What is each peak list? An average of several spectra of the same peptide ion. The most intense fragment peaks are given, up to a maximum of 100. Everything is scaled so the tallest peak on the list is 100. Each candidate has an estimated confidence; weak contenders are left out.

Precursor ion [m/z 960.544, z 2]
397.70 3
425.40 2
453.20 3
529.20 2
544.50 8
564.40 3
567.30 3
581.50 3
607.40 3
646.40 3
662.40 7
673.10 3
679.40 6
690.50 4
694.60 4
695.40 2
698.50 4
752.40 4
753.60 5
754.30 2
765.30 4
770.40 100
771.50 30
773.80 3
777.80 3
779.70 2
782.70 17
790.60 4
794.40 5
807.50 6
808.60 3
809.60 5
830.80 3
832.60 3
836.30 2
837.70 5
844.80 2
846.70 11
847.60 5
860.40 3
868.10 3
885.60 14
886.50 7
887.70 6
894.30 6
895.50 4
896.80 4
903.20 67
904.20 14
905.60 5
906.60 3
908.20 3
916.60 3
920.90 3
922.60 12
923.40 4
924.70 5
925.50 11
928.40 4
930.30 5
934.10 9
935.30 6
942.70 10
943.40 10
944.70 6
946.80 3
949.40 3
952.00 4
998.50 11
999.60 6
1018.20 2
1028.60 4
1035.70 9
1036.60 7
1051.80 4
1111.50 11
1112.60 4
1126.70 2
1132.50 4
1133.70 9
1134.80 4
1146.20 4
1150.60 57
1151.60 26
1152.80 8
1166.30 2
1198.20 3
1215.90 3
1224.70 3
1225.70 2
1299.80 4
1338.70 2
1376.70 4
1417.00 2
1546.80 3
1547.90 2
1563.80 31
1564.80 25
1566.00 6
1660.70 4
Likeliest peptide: DIKPQNLLLDPENGILK
Est. probability: 99%
Chemical formula: C86H146N22O27
Monoisotopic mass: 1919.0728 Da
Cleavages seen: 10 of 16
Source protein: Protein kinase gsk3 (gsk3, Q10452)
Residues: 157-173
What each peak is:
ion	m/z
y(5)+	544.50
y(7)+	770.40
y(8)+	885.60
y(9)+	998.50
y(10)+	1111.50
y(11)+	1224.70
y(12)+	1338.70
y(14)+	1563.80
y(14)++	782.70
y(15)++	846.70
y(16)++	903.20
b(7)+	809.60
b(8)+	922.60
b(9)+	1035.70
b(10)+	1150.60
b(12)+	1376.70
y(7)-H2O+	752.40
y(14)-NH3+	1546.80
b(5)-H2O+	564.40
b(6)-NH3+	679.40
b(10)-H2O+	1132.50
b(10)-NH3+	1133.70
y(7)+ isotope	771.50
y(8)+ isotope	886.50
b(8)+ isotope	923.40
y(9)+ isotope	999.60
b(9)+ isotope	1036.60
y(10)+ isotope	1112.60
b(10)-NH3+ isotope	1134.80
b(10)+ isotope	1151.60
y(11)+ isotope	1225.70
y(14)+ isotope	1564.80

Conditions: The sample was obtained from Schizosaccharomyces pombe. Precursor fragmentation: CID. The fragment scans are low resolution (about ±0.5 m/z).